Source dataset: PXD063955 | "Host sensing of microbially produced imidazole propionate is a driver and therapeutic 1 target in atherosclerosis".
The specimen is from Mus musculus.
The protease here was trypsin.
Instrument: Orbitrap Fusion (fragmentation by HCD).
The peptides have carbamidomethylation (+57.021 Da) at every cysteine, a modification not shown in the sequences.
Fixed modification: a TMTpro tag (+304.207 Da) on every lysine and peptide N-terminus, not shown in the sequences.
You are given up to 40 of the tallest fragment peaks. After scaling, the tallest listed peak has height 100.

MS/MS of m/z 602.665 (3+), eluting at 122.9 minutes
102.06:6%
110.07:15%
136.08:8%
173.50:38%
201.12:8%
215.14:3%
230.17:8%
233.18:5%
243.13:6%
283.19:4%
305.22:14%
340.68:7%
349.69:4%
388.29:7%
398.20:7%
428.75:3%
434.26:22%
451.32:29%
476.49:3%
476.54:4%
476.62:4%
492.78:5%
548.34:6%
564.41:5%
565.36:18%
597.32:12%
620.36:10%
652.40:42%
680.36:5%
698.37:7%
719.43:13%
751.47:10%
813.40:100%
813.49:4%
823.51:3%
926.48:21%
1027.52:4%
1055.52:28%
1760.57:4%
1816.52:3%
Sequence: EYTDLEVSNK
Estimated probability: 99%
Mods: only the fixed ones; Molecular formula: C67[13C]14H130N14[15N]4O27; Calculated monoisotopic mass: 1804.9704 Da; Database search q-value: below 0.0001; Order not shown by the fragments: none
Matched peaks: 451.32 -> y_1, 565.36 -> y_2, 283.19 -> y_2++, 652.40 -> y_3, 751.47 -> y_4, 434.26 -> b_1, 597.32 -> b_2, 698.37 -> b_3, 813.40 -> b_4, 926.48 -> b_5, 1055.52 -> b_6, 548.34 -> y_2-NH3, 680.36 -> b_3-H2O, 1027.52 -> a_6, 215.14 -> internal LE-CO, 243.13 -> internal LE, 102.06 -> immonium E, 136.08 -> immonium Y, 305.22 -> whole tag